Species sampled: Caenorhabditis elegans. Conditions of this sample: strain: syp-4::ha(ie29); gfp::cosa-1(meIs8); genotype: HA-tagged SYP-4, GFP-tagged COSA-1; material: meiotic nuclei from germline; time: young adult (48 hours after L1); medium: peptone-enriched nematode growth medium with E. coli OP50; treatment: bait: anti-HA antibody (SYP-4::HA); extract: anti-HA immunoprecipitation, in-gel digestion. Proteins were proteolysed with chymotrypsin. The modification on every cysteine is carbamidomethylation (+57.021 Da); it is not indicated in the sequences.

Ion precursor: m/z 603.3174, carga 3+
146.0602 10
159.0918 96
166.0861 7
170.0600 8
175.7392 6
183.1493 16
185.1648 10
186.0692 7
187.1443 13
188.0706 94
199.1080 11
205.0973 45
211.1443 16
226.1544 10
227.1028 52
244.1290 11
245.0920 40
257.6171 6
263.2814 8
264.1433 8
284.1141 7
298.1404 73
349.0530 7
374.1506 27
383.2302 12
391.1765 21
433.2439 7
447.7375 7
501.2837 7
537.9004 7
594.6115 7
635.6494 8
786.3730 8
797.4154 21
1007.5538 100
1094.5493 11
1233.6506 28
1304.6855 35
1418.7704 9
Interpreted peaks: 1007.5538 b10 | 159.0918 immonium W | 298.1404 internal PEA | 227.1028 internal EP | 205.0973 y1 | 1304.6855 b13 | 1233.6506 b12 | 797.4154 b8 | 391.1765 y2 | 183.1493 internal PL-CO | 211.1443 internal PL | 199.1080 internal EP-CO | 226.1544 b2 | 447.7375 b9 2+
Top candidate: PKAKGGEEPLPEAIWW - 99%
Theoretical neutral mass: 1806.9305 Da
Explained intensity: 61%
Source protein: Probable citrate synthase, mitochondrial (cts-1, P34575)
Organism: Caenorhabditis elegans
Precursor neutral mass: 1806.930 Da